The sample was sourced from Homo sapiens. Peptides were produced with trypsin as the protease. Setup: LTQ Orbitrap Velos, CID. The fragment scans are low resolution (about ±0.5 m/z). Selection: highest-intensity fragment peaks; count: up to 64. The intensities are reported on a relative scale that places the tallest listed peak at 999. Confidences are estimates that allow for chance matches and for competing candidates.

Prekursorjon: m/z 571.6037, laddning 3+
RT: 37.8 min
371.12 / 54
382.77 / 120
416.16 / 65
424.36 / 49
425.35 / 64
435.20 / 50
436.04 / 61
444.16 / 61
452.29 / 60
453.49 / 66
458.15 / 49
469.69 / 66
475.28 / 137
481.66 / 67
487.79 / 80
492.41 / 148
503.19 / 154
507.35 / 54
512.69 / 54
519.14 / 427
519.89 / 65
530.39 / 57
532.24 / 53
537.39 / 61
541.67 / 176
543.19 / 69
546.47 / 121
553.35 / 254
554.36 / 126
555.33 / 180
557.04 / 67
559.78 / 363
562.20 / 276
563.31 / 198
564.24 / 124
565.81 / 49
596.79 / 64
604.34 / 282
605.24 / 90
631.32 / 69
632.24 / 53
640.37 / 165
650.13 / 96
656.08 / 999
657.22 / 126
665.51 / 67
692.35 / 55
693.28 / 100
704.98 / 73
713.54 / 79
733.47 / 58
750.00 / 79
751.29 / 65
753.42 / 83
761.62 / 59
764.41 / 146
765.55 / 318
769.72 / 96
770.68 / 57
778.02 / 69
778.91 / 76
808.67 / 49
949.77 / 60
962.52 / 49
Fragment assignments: 503.19 y4+, 604.34 y5+, 751.29 y6+, 541.67 y10++, 555.33 b11++, 769.72 b15++, 546.47 b11-H2O++, 640.37 b13-H2O++, 605.24 y5+ isotope
Assignment: SEKSEATDGGFTSQIR (confidence 0.99)
Modifications: none
Formula: C70H113N21O29
Mass error: -7.0 ppm
Bond coverage: 5 of 15
Organism: Homo sapiens